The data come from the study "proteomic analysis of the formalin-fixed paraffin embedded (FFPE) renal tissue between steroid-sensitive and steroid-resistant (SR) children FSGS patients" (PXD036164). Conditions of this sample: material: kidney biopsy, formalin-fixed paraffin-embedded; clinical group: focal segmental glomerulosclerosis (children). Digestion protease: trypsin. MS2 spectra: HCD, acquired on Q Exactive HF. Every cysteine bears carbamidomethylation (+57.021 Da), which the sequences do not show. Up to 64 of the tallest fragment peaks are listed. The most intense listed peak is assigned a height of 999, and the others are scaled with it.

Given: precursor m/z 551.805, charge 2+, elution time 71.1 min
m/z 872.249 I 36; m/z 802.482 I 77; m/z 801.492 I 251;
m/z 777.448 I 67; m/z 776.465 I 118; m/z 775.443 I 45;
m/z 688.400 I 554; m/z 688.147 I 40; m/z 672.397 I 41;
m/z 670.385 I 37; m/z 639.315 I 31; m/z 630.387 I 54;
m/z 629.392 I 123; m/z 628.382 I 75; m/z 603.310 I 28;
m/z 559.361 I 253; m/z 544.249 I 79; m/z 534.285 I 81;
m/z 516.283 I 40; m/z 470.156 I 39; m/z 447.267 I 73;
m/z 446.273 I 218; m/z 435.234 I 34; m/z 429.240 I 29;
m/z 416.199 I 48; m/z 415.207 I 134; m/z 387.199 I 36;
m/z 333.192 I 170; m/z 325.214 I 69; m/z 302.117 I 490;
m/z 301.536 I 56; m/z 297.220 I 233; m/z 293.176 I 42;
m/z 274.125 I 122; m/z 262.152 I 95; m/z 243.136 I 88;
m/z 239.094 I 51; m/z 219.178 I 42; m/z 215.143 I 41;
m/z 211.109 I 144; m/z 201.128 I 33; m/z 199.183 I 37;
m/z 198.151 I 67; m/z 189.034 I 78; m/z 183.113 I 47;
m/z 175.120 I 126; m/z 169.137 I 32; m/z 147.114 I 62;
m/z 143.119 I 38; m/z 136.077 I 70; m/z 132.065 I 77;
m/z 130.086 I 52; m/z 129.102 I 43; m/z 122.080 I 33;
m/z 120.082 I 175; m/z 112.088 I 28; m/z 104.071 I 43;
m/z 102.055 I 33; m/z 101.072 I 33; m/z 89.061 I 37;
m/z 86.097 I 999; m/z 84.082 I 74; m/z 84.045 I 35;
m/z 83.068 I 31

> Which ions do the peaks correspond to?
y(1) +R 175.120, y(2) +S 262.152, y(3) +A 333.192, y(4) +L 446.273, y(5) +I 559.361, y(6) +E 688.400, y(7) +I 801.492, b(1) +[Formyl]-C 189.034, b(2) +L 302.117, b(3) +I 415.207, b(4) +E 544.249, y(4)-17 429.240, y(6)-18 670.385, b(5)-18 639.315, a(2) 274.125, a(3) 387.199, internal IE-28 215.143, internal IE 243.136, imm(E-18) 84.045, imm(L/I) 86.097, imm(E) 102.055, imm(R-17) 112.088

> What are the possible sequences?
[Formyl]-CLIEILASR
Posterior probability: 0.90

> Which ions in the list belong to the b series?
b1, b2, b3 and b4.

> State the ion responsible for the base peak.
m/z 86.097 is assigned as imm(L/I), that is, the immonium ion of leucine or isoleucine.

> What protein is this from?
Annexin A11 (ANXA11, P50995), residues 294 to 302; the same sequence is also encoded elsewhere (other genes: 3).

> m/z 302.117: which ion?
Peak at m/z 302.117, assigned b(2): the first 2 residues (CL), charge 1+.